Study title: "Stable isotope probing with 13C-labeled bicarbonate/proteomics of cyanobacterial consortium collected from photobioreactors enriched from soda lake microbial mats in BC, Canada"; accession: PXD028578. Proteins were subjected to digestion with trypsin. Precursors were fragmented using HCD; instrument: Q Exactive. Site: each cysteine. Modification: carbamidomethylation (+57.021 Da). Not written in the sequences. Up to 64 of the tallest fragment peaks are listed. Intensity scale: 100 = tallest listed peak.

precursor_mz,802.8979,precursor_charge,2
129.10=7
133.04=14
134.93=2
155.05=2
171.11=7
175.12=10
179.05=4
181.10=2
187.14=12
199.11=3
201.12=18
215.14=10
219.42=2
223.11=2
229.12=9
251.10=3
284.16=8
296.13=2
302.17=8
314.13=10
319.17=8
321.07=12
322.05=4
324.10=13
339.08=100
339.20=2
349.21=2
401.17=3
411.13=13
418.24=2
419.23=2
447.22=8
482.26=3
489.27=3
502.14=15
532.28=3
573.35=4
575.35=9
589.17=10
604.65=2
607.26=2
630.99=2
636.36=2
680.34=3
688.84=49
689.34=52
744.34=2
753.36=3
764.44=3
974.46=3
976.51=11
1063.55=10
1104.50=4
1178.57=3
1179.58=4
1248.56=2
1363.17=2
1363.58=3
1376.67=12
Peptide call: VEPTDSPDKFAVSGR
Confidence: very strong, 99%
Formula: C69H109N19O25
Theoretical neutral mass: 1603.7842 Da
Precursor error: -1.8 ppm
Explained intensity: 42%
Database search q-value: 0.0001
Order not shown by the fragments: P3-T4, P7-D8, S13-G14
Peak labels:
175.12 → y1
319.17 → y3
418.24 → y4
489.27 → y5
636.36 → y6
764.44 → y7
976.51 → y9
1063.55 → y10
532.28 → y10^2
1178.57 → y11
1376.67 → y13
688.84 → y13^2
753.36 → y14^2
229.12 → b2
680.34 → y13-NH3^2
201.12 → a2
296.13 → int PTD-H2O
314.13 → int PTD
401.17 → int PTDS
689.34 → y13^2 M+1
1179.58 → y11 M+1